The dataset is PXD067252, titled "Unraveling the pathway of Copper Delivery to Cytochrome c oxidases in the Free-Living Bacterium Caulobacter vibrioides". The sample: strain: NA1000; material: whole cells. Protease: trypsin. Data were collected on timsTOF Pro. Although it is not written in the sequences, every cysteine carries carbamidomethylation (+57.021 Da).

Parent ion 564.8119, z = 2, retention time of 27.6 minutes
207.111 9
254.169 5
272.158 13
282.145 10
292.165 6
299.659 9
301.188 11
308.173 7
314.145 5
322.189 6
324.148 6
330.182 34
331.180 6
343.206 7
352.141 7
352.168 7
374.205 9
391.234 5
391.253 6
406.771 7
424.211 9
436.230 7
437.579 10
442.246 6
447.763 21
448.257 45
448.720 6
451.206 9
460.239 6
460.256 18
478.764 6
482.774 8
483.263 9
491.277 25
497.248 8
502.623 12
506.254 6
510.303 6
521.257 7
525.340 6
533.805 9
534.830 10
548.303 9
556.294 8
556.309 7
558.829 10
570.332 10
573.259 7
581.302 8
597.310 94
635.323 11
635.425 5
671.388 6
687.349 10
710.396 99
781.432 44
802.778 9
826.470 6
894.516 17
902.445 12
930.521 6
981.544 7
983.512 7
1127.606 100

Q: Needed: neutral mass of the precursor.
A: Neutral mass = 2 × (m/z − 1.00728) = 1127.609 Da.

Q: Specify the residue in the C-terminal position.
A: That is lysine (K).

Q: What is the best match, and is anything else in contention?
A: FSLALHGGAGAK 0.99

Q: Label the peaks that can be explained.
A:
* 710.396 = y8
* 597.310 = y7
* 781.432 = y9
* 330.182 = b3-H2O
* 491.277 = y11²⁺
* 447.763 = y10²⁺
* 460.256 = y6
* 894.516 = y10
* 207.111 = a2
* 556.294 = p-NH3²⁺
* 981.544 = y11
* 308.173 = int. LHG
* 322.189 = int. ALH

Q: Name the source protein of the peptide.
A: Isoaspartyl peptidase (CCNA_00096, A0A0H3C578), residues 6 to 17.

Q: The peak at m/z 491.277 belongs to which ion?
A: At m/z 491.277: y11²⁺, corresponding to the last 11 residues (SLALHGGAGAK), charge 2+.

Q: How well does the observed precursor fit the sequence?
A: Theoretical m/z 564.8116; mass error +0.4 ppm.